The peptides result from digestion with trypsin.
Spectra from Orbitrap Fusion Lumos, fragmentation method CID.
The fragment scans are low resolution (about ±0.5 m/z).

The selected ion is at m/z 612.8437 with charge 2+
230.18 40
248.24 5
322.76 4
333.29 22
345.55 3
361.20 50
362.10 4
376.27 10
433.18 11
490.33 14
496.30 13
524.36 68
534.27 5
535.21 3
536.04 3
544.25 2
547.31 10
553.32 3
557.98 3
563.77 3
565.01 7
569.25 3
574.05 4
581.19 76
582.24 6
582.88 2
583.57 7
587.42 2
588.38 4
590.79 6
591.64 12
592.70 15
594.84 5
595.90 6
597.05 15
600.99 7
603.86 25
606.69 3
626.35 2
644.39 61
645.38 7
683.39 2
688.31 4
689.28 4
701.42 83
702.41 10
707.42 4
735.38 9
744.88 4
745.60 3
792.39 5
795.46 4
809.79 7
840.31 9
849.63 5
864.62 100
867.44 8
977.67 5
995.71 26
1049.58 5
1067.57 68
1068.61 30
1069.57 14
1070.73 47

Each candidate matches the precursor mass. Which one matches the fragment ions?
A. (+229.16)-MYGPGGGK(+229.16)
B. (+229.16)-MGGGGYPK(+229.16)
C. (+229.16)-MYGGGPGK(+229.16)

Answer: A
The b and y ions that match come to 14 for A, 5 for B and 12 for C.

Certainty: 0.99
Peaks accounted for:
322.76  y5^2
333.29  a1
361.20  b1
362.10  b1 M+1
376.27  y1
433.18  y2 or y7^2
490.33  y3
496.30  a2
524.36  b2
547.31  y4
553.32  a3
581.19  b3
582.24  b3 M+1
603.86  p-H2O^2
626.35  y5-H2O
644.39  y5
645.38  y5 M+1
683.39  y6-H2O
701.42  y6
702.41  y6 M+1
707.42  a5
735.38  b5
792.39  b6
864.62  y7